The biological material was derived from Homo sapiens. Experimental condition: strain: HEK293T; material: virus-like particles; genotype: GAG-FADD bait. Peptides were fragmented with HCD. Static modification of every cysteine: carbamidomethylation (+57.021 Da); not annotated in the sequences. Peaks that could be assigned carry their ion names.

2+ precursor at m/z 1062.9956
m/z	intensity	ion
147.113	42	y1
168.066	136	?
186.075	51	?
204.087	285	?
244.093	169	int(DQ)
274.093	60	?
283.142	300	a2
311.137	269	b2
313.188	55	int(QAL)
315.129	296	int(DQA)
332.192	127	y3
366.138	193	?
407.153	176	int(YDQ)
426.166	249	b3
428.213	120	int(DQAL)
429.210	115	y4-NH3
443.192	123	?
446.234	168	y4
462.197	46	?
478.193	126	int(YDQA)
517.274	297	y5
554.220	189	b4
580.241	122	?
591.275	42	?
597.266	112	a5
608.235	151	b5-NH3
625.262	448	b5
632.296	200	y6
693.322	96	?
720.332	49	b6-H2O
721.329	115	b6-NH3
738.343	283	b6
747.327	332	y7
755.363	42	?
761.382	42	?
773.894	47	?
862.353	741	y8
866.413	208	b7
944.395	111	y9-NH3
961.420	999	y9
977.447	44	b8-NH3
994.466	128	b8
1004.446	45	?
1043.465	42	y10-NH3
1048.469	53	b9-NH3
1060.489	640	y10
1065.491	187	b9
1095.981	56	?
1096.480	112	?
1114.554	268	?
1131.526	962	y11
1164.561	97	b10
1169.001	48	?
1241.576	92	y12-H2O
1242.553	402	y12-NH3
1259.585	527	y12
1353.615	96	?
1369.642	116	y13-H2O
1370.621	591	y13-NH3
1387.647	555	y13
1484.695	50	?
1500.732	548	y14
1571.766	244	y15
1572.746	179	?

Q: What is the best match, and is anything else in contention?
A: FYDQALQQAVVDDDANNAK
Estimated confidence: 99%

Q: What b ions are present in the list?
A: b2, b3, b4, b5, b6, b7, b8, b9 and b10.